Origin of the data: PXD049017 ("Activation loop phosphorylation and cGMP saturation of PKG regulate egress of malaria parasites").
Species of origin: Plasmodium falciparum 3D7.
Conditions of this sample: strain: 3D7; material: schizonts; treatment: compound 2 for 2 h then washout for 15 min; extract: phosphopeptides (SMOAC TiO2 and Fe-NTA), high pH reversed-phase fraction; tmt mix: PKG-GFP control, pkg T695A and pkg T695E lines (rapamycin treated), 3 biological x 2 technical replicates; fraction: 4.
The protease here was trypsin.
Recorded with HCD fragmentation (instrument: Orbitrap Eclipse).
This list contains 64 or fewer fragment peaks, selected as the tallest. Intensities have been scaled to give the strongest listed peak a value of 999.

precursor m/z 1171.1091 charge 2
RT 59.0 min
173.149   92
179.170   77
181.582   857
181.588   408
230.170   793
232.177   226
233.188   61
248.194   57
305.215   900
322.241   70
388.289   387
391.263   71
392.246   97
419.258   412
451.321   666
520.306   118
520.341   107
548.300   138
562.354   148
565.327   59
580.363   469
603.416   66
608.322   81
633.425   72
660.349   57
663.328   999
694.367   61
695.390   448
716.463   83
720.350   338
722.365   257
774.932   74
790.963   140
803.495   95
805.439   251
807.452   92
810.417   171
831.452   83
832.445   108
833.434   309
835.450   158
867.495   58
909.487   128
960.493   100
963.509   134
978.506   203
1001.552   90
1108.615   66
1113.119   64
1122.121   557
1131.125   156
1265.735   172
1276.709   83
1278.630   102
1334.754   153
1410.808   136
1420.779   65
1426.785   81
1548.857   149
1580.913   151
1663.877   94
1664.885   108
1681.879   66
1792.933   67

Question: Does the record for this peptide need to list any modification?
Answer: Yes, the peptide has a TMTpro tag on the N-terminus, a TMTpro tag on K6, phosphorylation on S7 and a TMTpro tag on K12.

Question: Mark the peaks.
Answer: y1 451.321; y2 580.363; y3 695.390; y4 810.417; y5 909.487; b1 419.258; b2 548.300; b3 663.328; b4 720.350; b5 833.434; b6 1265.735; y2-H2O 562.354; y6-H3PO4 978.506; y7-H3PO4 1410.808; y9-H3PO4 1580.913; y9-H3PO4^2+ 790.963; b7-H3PO4 1334.754; b9-H3PO4 1548.857; b9-H3PO4^2+ 774.932; b10-H3PO4 1663.877; b10-H3PO4^2+ 832.445; b11-H3PO4 1792.933; a1 391.263; a2 520.306; a5 805.439; prec-H3PO4^2+ 1122.121; int. GIK[TMTpro] 603.416; whole tag 305.215; b10-H3PO4 isotope 1664.885

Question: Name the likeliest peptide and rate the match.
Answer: [TMTpro]-NEDGIK[TMTpro]S[Phospho]VDDEK[TMTpro]
Reliability: 99%

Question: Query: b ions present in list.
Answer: b1, b2, b3, b4, b5 and b6.

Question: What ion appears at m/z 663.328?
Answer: At m/z 663.328 the ion is b3, which denotes the first 3 residues (NED), charge 1+.